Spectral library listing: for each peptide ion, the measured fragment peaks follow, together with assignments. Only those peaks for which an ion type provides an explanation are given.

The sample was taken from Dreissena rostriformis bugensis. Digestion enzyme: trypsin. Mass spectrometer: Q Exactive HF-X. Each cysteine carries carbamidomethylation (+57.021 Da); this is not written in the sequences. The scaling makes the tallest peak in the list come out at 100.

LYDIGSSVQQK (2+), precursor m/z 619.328
101.071 10 Imm-Q
129.102 85 y1-H2O
130.086 19 y1-NH3
136.076 100 Imm-Y
147.113 33 y1
249.160 95 a2
258.145 13 y2-NH3
275.171 12 y2
277.154 29 b2
286.141 6 internal DIG
385.218 16 y3-H2O
386.204 23 y3-NH3
392.181 61 b3
403.228 15 y3
502.302 6 y4
676.362 16 y6
733.385 72 y7
846.467 24 y8
944.463 6 y9-NH3
961.495 51 y9
ID confidence: firm, 99%

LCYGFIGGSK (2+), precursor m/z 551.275
120.081 73 Imm-F
129.102 100 y1-H2O
130.087 10 y1-NH3
133.043 13 Imm-C(cam)
136.076 53 Imm-Y
147.113 19 y1
234.145 6 y2
246.128 21 a2
274.122 38 b2
291.168 15 y3
348.188 53 y4
368.160 14 internal YGF
381.122 7 internal CYG
443.264 4 y5-H2O
461.272 26 y5
608.338 15 y6
647.349 4 y7-H2O
665.361 59 y7
810.413 7 y8-H2O
828.424 70 y8
971.432 4 y9-NH3
988.456 17 y9
ID confidence: firm, 99%

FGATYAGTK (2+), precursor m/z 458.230
120.081 100 Imm-F
129.102 48 y1-H2O
130.086 14 y1-NH3
136.076 21 Imm-Y
147.113 23 y1
177.102 11 a2
205.097 27 b2
212.104 4 internal GAT-H2O
230.113 4 internal GAT
230.150 3 y2-H2O
248.161 9 y2
276.135 3 b3
305.182 12 y3
376.218 11 y4
539.281 12 y5
622.322 2 y6-H2O
640.332 10 y6
711.366 13 y7
750.380 7 y8-H2O
751.373 3 y8-NH3
768.389 25 y8
ID confidence: firm, 99%

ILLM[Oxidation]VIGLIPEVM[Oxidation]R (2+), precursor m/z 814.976
102.056 12 Imm-E
104.053 13 Imm-M
175.119 23 y1
199.181 25 a2
227.176 52 b2
340.261 31 b3
360.196 44 internal LM[Oxidation]V
374.211 25 internal LLM[Oxidation]
473.281 41 internal LLM[Oxidation]V
487.294 37 b4
558.369 19 a5
583.320 61 y5-CH4SO
586.363 25 b5
629.317 10 y5-H2O
647.319 69 y5
696.402 17 y6-CH4SO
756.467 9 b7
760.395 27 y6
809.490 12 y7-CH4SO
866.509 100 y8-CH4SO
930.509 84 y8
979.589 75 y9-CH4SO
1043.590 59 y9
1078.655 31 y10-CH4SO
1142.647 27 y10
1225.691 18 y11-CH4SO
ID confidence: firm, 99%